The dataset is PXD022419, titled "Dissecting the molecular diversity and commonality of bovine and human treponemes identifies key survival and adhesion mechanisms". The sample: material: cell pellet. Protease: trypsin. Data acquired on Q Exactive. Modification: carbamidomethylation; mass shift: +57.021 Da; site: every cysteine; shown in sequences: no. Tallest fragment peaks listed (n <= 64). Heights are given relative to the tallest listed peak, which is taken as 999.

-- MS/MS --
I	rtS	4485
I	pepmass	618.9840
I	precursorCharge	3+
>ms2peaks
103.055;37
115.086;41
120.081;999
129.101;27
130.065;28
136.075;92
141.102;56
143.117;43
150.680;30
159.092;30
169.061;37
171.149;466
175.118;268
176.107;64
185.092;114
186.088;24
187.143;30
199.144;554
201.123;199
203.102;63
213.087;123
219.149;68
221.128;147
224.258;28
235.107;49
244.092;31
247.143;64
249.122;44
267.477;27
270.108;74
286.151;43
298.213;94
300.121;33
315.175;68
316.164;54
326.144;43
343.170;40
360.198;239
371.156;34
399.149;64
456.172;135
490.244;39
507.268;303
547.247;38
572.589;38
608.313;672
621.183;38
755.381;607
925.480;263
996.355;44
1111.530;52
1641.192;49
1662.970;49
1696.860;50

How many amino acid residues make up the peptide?
17 amino acid residues.

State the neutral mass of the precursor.
A neutral mass of 1853.930 Da follows from (m/z − 1.00728) × 3.

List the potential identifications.
VVVFSPDGEGLFTFGQR, probability 99%

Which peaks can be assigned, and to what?
120.081 [immonium F] | 171.149 [a2] | 175.118 [y1] | 185.092 [int SP] | 186.088 [int GQ] | 199.144 [b2] | 213.087 [int PD] | 219.149 [int VF-CO] | 221.128 [int FT-CO] | 235.107 [int FS] | 244.092 [int GEG] | 247.143 [int VF] | 249.122 [int FT] | 270.108 [int PDG] | 286.151 [y2-NH3] | 298.213 [b3] | 300.121 [int SPD] | 343.170 [y3-NH3] | 360.198 [y3] | 399.149 [int PDGE] | 456.172 [int PDGEG] | 490.244 [y4-NH3] | 507.268 [y4] | 608.313 [y5] | 755.381 [y6] | 925.480 [y8]